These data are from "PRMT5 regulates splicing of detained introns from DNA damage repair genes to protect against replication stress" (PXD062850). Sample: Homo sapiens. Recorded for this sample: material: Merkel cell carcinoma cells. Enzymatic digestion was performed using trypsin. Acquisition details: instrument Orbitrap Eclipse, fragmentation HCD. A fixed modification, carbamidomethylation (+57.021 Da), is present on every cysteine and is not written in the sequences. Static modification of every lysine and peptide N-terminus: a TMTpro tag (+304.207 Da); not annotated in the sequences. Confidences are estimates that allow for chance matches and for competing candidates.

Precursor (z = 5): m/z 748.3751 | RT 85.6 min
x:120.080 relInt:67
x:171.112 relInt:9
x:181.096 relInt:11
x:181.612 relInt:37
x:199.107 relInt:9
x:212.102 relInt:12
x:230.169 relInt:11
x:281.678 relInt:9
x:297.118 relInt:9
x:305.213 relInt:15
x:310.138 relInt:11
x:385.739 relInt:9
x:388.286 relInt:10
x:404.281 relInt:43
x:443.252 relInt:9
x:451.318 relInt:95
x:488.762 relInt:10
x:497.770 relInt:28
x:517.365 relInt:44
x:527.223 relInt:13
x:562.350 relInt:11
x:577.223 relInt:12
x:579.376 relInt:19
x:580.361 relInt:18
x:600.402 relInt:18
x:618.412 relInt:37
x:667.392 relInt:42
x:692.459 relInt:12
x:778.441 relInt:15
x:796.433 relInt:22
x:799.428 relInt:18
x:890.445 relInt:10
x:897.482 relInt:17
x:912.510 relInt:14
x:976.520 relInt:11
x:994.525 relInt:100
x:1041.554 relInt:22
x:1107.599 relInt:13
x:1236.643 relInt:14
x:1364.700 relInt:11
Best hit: VLTCTDLEQGPNFFLDFENAQPTESEK
Estimated probability: 99%
PTMs: only the fixed ones
Molecular formula: C153[13C]14H255N35[15N]4O55S
Theoretical neutral mass: 3736.8428 Da
From protein: CYFIP-related Rac1 interactor B (CYRIB, Q9NUQ9)
Organism: Homo sapiens
Order not shown by the fragments: T5-D6, G10-Q21
Labelled peaks:
x:120.080 relInt:67 assignment:immonium F
x:171.112 relInt:9 assignment:internal-PT-CO
x:181.096 relInt:11 assignment:internal-PT-H2O
x:181.612 relInt:37 assignment:none
x:199.107 relInt:9 assignment:internal-PT
x:212.102 relInt:12 assignment:internal-PN
x:230.169 relInt:11 assignment:none
x:281.678 relInt:9 assignment:y2-H2O++
x:297.118 relInt:9 assignment:none
x:305.213 relInt:15 assignment:cleaved tag
x:310.138 relInt:11 assignment:none
x:385.739 relInt:9 assignment:none
x:388.286 relInt:10 assignment:none
x:404.281 relInt:43 assignment:b1
x:443.252 relInt:9 assignment:none
x:451.318 relInt:95 assignment:y1
x:488.762 relInt:10 assignment:y6-H2O++
x:497.770 relInt:28 assignment:y6++
x:517.365 relInt:44 assignment:b2
x:527.223 relInt:13 assignment:none
x:562.350 relInt:11 assignment:y2-H2O
x:577.223 relInt:12 assignment:none
x:579.376 relInt:19 assignment:none
x:580.361 relInt:18 assignment:y2
x:600.402 relInt:18 assignment:b3-H2O
x:618.412 relInt:37 assignment:b3
x:667.392 relInt:42 assignment:y3
x:692.459 relInt:12 assignment:none
x:778.441 relInt:15 assignment:b4
x:796.433 relInt:22 assignment:y4
x:799.428 relInt:18 assignment:none
x:890.445 relInt:10 assignment:none
x:897.482 relInt:17 assignment:y5
x:912.510 relInt:14 assignment:none
x:976.520 relInt:11 assignment:none
x:994.525 relInt:100 assignment:b6
x:1041.554 relInt:22 assignment:none
x:1107.599 relInt:13 assignment:b7
x:1236.643 relInt:14 assignment:b8
x:1364.700 relInt:11 assignment:b9